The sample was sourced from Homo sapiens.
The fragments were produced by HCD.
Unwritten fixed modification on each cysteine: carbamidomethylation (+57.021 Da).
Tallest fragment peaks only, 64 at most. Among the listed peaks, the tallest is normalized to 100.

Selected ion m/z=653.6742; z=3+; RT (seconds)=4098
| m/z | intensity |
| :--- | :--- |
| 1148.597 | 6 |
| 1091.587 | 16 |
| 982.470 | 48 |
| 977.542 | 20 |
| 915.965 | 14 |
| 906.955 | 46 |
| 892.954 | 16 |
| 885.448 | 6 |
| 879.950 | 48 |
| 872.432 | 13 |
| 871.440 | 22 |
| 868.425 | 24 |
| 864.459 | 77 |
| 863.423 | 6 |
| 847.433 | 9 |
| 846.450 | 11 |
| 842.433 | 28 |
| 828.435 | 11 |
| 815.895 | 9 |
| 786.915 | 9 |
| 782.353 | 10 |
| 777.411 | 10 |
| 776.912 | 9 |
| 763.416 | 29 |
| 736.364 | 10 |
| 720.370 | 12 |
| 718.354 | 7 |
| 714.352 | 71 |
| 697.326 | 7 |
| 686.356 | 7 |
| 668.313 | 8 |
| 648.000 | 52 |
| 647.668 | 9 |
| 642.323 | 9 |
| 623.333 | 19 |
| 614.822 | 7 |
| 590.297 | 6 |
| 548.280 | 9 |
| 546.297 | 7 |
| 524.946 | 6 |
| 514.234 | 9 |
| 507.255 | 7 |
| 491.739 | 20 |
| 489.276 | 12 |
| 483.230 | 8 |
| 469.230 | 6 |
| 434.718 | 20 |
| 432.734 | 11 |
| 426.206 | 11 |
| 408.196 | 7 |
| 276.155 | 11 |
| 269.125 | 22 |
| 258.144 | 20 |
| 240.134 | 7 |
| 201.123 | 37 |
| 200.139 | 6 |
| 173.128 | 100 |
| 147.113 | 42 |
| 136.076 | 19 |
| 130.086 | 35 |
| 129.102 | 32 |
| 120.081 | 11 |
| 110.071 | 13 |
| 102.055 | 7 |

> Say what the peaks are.
y1 +K at 147.113, y2 +E at 276.155, y6 at 763.416, y7 +T at 864.459, y7^2 at 432.734, y8 +I at 977.542, y8^2 at 489.276, y9 +N at 1091.587, y9^2 at 546.297, y11^2 +PG at 623.333, y14^2 +RGN at 786.915, y16^2 +AD at 879.950, b2 +SL at 201.123, b7 at 714.352, b9 +PG at 868.425, b9^2 at 434.718, b10 +N at 982.470, b10^2 at 491.739, b11^2 +I at 548.280, b13^2 +TS at 642.323, b14^2 +R at 720.370, b15^2 +L at 776.912, b16^2 +M at 842.433, b17^2 +E at 906.955, y1-H2O at 129.102, y1-NH3 at 130.086, y2-H2O at 258.144, y7-H2O at 846.450, y7-NH3 at 847.433, y11-NH3^2 at 614.822, y16-NH3^2 at 871.440, b7-NH3 at 697.326, b9-NH3^2 at 426.206, b10-NH3^2 at 483.230, b12-NH3^2 at 590.297, a2 at 173.128, a7 at 686.356, precursor-H2O^3 at 647.668, precursor-NH3^3 at 648.000, internal GNP at 269.125, E immonium at 102.055, b15^2 iso1 at 777.411

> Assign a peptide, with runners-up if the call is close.
SLADRGNPGNITSRLMEK (high)

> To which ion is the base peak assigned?
The peak at m/z 173.128 is a2: the first 2 residues (SL), charge 1+, minus CO.

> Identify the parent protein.
3-ketoacyl-CoA thiolase, peroxisomal (ACAA1, P09110), residues 154 to 171.